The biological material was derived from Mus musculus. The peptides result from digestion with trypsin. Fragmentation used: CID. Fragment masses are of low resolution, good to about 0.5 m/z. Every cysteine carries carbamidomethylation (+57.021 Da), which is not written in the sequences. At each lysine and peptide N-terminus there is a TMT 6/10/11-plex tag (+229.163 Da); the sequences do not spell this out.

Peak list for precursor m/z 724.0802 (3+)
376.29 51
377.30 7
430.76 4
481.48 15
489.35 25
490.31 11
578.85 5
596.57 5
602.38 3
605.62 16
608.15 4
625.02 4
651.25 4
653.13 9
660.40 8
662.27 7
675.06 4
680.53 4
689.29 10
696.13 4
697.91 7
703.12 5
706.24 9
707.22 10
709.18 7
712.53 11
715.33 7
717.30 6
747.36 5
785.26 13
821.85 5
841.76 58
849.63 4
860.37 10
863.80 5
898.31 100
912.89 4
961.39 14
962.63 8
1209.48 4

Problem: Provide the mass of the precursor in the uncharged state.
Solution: 2169.219 Da, which is the difference m/z − 1.00728 multiplied by 3.

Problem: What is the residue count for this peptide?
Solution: 15 amino acid residues.

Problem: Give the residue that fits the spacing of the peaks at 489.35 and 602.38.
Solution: Taking the difference yields 113.03, in agreement with leucine or isoleucine (L/I), residue mass 113.08.

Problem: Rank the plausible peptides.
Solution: TPGYVITPYTMDLLK
How sure: high

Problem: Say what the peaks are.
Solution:
376.29 → y1
377.30 → y1 isotope
481.48 → b7(2+)
489.35 → y2
602.38 → y3
605.62 → y8(2+)
712.53 → y10(2+)
717.30 → y4
747.36 → b5
785.26 → b12(2+)
841.76 → b13(2+)
860.37 → b6
898.31 → b14(2+)
961.39 → b7
1209.48 → y8

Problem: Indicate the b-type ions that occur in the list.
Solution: b5, b6, b7, b12, b13 and b14.

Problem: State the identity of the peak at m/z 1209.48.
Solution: m/z 1209.48, ion y8, the last 8 residues (PYTMDLLK), charge 1+.

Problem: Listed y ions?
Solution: y1, y2, y3, y4, y8 and y10.